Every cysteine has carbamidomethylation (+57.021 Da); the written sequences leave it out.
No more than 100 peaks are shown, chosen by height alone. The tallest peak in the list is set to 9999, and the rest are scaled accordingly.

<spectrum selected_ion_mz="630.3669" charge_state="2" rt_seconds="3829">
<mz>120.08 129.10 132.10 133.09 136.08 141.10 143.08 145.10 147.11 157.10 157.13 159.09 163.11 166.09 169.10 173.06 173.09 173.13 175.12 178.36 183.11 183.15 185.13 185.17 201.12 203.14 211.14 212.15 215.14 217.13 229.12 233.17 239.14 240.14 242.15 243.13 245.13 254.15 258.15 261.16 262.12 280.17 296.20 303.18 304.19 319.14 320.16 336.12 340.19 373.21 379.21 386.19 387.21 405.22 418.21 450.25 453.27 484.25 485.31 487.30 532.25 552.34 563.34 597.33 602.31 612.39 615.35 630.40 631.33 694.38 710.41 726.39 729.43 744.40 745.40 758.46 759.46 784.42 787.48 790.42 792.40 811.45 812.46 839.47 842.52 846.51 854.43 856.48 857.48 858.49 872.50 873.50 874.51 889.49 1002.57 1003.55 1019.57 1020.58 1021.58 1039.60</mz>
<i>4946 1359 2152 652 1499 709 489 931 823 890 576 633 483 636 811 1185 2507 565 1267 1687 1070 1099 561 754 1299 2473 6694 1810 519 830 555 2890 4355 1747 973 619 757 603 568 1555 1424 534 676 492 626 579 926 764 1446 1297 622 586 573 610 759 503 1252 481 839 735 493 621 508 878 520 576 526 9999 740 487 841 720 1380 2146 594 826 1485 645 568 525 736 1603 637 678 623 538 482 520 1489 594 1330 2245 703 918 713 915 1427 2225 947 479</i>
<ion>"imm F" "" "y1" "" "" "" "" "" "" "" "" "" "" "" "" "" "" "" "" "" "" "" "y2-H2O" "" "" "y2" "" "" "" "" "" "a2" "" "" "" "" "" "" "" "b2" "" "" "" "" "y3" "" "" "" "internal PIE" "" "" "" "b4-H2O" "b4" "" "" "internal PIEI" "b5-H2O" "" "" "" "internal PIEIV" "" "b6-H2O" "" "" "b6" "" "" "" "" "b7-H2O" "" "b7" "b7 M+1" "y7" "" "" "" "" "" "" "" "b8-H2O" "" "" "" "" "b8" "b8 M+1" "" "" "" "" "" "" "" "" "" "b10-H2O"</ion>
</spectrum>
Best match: LFGSPIEIVTAL (99%)
PTMs: none; Formula: C60H98N12O17; Error: +1.6 ppm; Intensity explained: 25%; Bond coverage: 9 of 11; Peptide ends: one end was not made by the enzyme

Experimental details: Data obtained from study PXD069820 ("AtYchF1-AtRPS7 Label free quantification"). The sample comes from Arabidopsis thaliana. The sample: material: whole seedlings; time: 11 days old. The peptides result from digestion with trypsin. Measured on Orbitrap Fusion Lumos (HCD).